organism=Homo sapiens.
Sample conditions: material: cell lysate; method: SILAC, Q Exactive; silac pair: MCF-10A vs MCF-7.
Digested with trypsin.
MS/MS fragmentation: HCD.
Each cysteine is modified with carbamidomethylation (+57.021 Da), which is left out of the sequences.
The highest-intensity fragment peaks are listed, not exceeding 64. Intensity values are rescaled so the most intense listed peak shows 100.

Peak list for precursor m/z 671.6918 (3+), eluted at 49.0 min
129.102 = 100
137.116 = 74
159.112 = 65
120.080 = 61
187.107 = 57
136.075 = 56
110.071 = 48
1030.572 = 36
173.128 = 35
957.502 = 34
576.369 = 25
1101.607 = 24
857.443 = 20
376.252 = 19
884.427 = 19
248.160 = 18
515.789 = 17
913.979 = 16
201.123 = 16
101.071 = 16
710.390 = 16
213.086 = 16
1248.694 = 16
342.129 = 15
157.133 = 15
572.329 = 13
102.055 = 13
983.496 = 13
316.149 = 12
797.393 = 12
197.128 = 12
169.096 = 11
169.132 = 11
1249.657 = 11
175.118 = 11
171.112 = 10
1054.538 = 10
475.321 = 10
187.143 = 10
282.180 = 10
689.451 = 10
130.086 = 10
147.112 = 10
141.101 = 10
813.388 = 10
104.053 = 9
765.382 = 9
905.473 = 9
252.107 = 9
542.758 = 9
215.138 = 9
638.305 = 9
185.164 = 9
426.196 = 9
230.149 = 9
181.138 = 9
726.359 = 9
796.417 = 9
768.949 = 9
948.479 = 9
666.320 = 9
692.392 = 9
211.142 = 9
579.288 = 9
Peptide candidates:
1) VSLDVNHFAPDELTVKTK - high, 99%
Modifications: none
Elemental formula: C90H145N23O29
Calculated mass: 2012.0579 Da
Mass error: -2.1 ppm
Neutral mass: 2012.054 Da
Fragment ions: {"imm. E": 102.055, "imm. H": 110.071, "imm. F": 120.080, "y1-H2O": 129.102, "y1-NH3": 130.086, "y1": 147.112, "a2": 159.112, "b2-H2O": 169.096, "internal SL-CO": 173.128, "b2": 187.107, "internal LT-CO": 187.143, "internal LT-H2O": 197.128, "internal SL": 201.123, "internal PD": 213.086, "internal LT": 215.138, "y2-H2O": 230.149, "y2": 248.160, "internal NH": 252.107, "b3-H2O": 282.180, "internal SLD": 316.149, "internal PDE": 342.129, "y3": 376.252, "y4": 475.321, "y9^2+": 515.789, "y5": 576.369, "y6": 689.451, "b7": 765.382, "y15^2+": 857.443, "y16-NH3^2+": 905.473, "y16^2+": 913.979, "y17-H2O^2+": 948.479, "y17^2+": 957.502, "b9": 983.496, "y9": 1030.572, "y10": 1101.607}